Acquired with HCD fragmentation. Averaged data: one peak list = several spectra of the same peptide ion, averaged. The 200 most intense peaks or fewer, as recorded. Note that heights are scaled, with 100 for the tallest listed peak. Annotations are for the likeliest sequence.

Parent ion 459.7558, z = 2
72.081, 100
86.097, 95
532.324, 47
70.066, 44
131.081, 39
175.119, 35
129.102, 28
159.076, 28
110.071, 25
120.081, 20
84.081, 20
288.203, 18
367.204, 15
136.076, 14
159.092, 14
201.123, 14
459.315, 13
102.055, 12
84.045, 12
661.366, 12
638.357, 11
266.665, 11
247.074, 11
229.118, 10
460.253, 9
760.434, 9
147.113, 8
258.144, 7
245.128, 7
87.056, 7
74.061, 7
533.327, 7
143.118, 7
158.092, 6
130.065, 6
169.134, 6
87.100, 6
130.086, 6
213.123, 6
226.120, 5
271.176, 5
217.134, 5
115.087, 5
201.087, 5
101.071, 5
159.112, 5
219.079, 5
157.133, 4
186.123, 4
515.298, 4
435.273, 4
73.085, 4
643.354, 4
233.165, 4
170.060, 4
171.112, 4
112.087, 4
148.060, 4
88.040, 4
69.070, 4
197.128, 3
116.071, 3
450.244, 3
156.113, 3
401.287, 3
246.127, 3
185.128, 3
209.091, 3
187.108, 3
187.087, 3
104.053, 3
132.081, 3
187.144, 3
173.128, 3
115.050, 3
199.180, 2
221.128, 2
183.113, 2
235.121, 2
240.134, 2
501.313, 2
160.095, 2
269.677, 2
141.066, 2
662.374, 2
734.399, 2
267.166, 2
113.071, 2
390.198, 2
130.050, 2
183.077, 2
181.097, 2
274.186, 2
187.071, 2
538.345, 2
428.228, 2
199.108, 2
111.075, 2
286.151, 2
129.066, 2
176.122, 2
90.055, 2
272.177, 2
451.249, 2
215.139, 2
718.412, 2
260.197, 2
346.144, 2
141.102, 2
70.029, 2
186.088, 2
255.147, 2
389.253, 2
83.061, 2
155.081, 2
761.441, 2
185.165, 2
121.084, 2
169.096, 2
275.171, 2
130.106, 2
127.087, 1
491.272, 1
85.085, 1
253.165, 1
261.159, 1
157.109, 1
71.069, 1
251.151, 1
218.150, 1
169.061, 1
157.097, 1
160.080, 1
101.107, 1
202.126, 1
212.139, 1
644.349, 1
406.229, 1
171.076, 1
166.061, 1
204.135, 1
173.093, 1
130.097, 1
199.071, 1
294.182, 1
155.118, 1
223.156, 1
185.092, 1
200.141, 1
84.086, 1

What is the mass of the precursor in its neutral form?
(m/z − 1.00728) × 2 = 917.497 Da.

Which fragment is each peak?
{"175.119": "y1", "288.203": "y2", "435.273": "y3", "532.324": "y4", "266.665": "y4^2", "661.366": "y5", "760.434": "y6", "159.076": "b2", "258.144": "b3", "157.109": "y1-H2O", "158.092": "y1-NH3", "271.176": "y2-NH3", "515.298": "y4-NH3", "643.354": "y5-H2O", "141.066": "b2-H2O", "240.134": "b3-H2O", "131.081": "a2", "143.118": "internal AV-CO", "171.112": "internal AV", "201.123": "internal VE-CO", "217.134": "internal PF-CO", "229.118": "internal VE", "233.165": "internal FI-CO", "245.128": "internal PF", "261.159": "internal FI", "70.066": "P immonium", "72.081": "V immonium", "84.045": "E-H2O immonium", "86.097": "L/I immonium", "102.055": "E immonium", "112.087": "R-NH3 immonium", "120.081": "F immonium", "71.069": "P immonium iso1", "73.085": "V immonium iso1", "87.100": "L/I immonium iso1", "121.084": "F immonium iso1", "160.080": "b2 iso1", "176.122": "y1 iso1", "202.126": "internal VE-CO iso1", "246.127": "internal PF iso1", "267.166": "y4^2 iso1", "272.177": "y2-NH3 iso1", "533.327": "y4 iso1", "644.349": "y5-H2O iso1", "662.374": "y5 iso1", "761.441": "y6 iso1"}

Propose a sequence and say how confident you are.
SAVEPFIR
Estimated confidence: 0.99

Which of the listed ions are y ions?
y1, y2, y3, y4, y5 and y6.

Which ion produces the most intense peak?
m/z 72.081: V immonium, the immonium ion of valine.